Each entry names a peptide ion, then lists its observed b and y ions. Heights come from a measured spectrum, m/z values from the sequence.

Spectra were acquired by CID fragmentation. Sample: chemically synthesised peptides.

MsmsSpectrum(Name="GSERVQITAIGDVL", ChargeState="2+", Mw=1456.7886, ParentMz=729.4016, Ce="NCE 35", peakList=[(663.854, 1000, "b13(2+)"), (1055.584, 397, "b10"), (614.320, 336, "b12(2+)"), (770.416, 192, "b7"), (942.500, 191, "b9"), (688.388, 123, "y7"), (871.463, 119, "b8"), (528.296, 103, "b10(2+)"), (657.331, 90, "b6"), (657.375, 90, "y12(2+)"), (516.303, 83, "y5"), (1227.633, 69, "b12"), (587.340, 67, "y6"), (403.219, 64, "y4"), (801.472, 47, "y8"), (529.273, 39, "b5"), (471.754, 33, "b9(2+)"), (1112.606, 31, "b11"), (929.530, 23, "y9"), (556.807, 21, "b11(2+)"), (231.170, 14, "y2"), (430.204, 12, "b4"), (1028.599, 11, "y10"), (1326.701, 3, "b13"), (346.197, 3, "y3"), (1184.700, 3, "y11"), (436.235, 2, "b8(2+)"), (274.103, 1, "b3"), (1313.742, 1, "y12")])

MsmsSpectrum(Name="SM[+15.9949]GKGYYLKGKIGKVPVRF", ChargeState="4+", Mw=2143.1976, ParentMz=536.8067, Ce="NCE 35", peakList=[(518.309, 1000, "y4"), (614.898, 279, "y11(2+)"), (615.321, 279, "b11(2+)"), (617.377, 211, "y5"), (550.851, 205, "y10(2+)"), (551.273, 205, "b10(2+)"), (660.380, 201, "b18(3+)"), (259.658, 183, "y4(2+)"), (575.679, 139, "y15(3+)"), (813.955, 127, "b15(2+)"), (764.421, 126, "b14(2+)"), (640.276, 110, "b6"), (671.440, 107, "y12(2+)"), (671.863, 107, "b12(2+)"), (618.377, 106, "y16(3+)"), (803.339, 82, "b7"), (916.423, 72, "b8"), (421.256, 64, "y3"), (863.014, 52, "y15(2+)"), (447.962, 50, "y12(3+)"), (448.244, 50, "b12(3+)"), (542.973, 46, "b15(3+)"), (458.715, 42, "b8(2+)"), (700.374, 41, "b13(2+)"), (802.493, 39, "y7"), (410.268, 38, "y11(3+)"), (410.550, 38, "b11(3+)"), (467.252, 35, "b13(3+)"), (477.213, 35, "b5"), (752.972, 34, "y13(2+)"), (235.075, 34, "b2"), (686.396, 32, "y18(3+)"), (502.317, 32, "y13(3+)"), (166.086, 30, "y1"), (458.292, 29, "y8(2+)"), (309.192, 28, "y5(2+)"), (373.240, 22, "y6(2+)"), (402.173, 19, "b7(2+)"), (292.096, 18, "b3"), (834.503, 18, "y14(2+)"), (322.187, 17, "y2"), (608.346, 14, "b17(3+)"), (745.472, 14, "y6"), (915.577, 13, "y8"), (556.671, 13, "y14(3+)"), (420.191, 12, "b4"), (239.110, 9, "b5(2+)"), (249.162, 8, "y6(3+)"), (367.569, 8, "y10(3+)"), (367.851, 7, "b10(3+)"), (1044.518, 6, "b9"), (348.562, 5, "y9(3+)"), (401.750, 5, "y7(2+)"), (320.642, 4, "b6(2+)"), (1101.540, 3, "b10"), (211.132, 3, "y3(2+)"), (268.169, 2, "y7(3+)"), (1100.694, 2, "y10"), (990.067, 1, "b18(2+)"), (1229.635, 1, "b11"), (1342.719, 1, "b12"), (955.572, 1, "y17(2+)"), (1043.672, 1, "y9"), (1399.740, 1, "b13")])

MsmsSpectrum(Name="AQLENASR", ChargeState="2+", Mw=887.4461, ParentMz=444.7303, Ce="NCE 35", peakList=[(689.358, 1000, "y6"), (200.103, 415, "b2"), (576.274, 349, "y5"), (627.310, 205, "b6"), (175.119, 198, "y1"), (409.212, 187, "y7(2+)"), (313.187, 167, "b3"), (262.151, 157, "y2"), (345.182, 118, "y6(2+)"), (714.342, 70, "b7"), (333.188, 66, "y3"), (556.273, 22, "b5"), (224.119, 3, "y4(2+)")])

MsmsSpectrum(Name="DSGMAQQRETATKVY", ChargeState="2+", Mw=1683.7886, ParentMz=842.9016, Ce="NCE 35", peakList=[(752.365, 1000, "b14(2+)"), (1276.559, 415, "b12"), (1175.511, 327, "b11"), (785.388, 253, "y14(2+)"), (1104.474, 149, "b10"), (1003.426, 118, "b9"), (1404.654, 67, "b13"), (409.245, 55, "y3"), (1294.675, 54, "y11"), (638.783, 52, "b12(2+)"), (874.384, 46, "b8"), (510.292, 43, "y4"), (967.521, 38, "y8"), (1095.579, 37, "y9"), (682.377, 32, "y6"), (462.165, 28, "b5"), (581.329, 27, "y5"), (1223.638, 26, "y10"), (811.420, 25, "y7"), (612.323, 24, "y10(2+)"), (590.224, 20, "b6"), (718.282, 20, "b7"), (391.128, 20, "b4"), (647.841, 15, "y11(2+)"), (502.217, 14, "b9(2+)"), (281.150, 14, "y2"), (260.088, 11, "b3"), (484.264, 8, "y8(2+)"), (548.293, 5, "y9(2+)"), (437.695, 1, "b8(2+)"), (406.213, 1, "y7(2+)"), (1482.737, 1, "y13"), (1425.715, 1, "y12"), (1503.722, 1, "b14")])

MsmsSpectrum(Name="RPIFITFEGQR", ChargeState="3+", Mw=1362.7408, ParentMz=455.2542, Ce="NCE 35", peakList=[(360.199, 1000, "y3"), (489.242, 866, "y4"), (364.726, 604, "b6(2+)"), (369.182, 568, "y6(2+)"), (318.659, 514, "y5(2+)"), (636.310, 488, "y5"), (627.398, 381, "b5"), (728.445, 305, "b6"), (514.314, 282, "b4"), (438.261, 251, "b7(2+)"), (737.358, 223, "y6"), (314.202, 165, "b5(2+)"), (595.322, 122, "b10(2+)"), (531.293, 112, "b9(2+)"), (425.725, 75, "y7(2+)"), (875.514, 54, "b7"), (303.178, 47, "y2"), (175.119, 40, "y1"), (367.245, 40, "b3"), (245.124, 35, "y4(2+)"), (555.801, 27, "y9(2+)"), (254.161, 27, "b2"), (850.442, 10, "y7"), (257.660, 10, "b4(2+)"), (499.259, 4, "y8(2+)"), (184.126, 2, "b3(2+)"), (604.327, 1, "y10(2+)"), (1061.578, 1, "b9")])

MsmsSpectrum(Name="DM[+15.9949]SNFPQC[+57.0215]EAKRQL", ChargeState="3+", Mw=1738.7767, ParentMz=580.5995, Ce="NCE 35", peakList=[(739.364, 1000, "y12(2+)"), (638.827, 275, "y10(2+)"), (695.848, 275, "y11(2+)"), (263.070, 141, "b2"), (611.213, 105, "b5"), (804.848, 97, "b13(2+)"), (464.145, 58, "b4"), (544.357, 51, "y4"), (516.766, 43, "y8(2+)"), (452.737, 41, "y7(2+)"), (350.102, 34, "b3"), (744.436, 32, "y6"), (812.882, 26, "y13(2+)"), (416.262, 26, "y3"), (615.394, 21, "y5"), (708.266, 18, "b6"), (308.200, 12, "y5(2+)"), (260.160, 11, "y2"), (836.324, 10, "b7"), (904.467, 9, "y7"), (1032.526, 9, "y8"), (1129.578, 4, "y9"), (996.355, 4, "b8"), (208.634, 3, "y3(2+)"), (1125.398, 1, "b9"), (1196.435, 1, "b10"), (1276.647, 1, "y10")])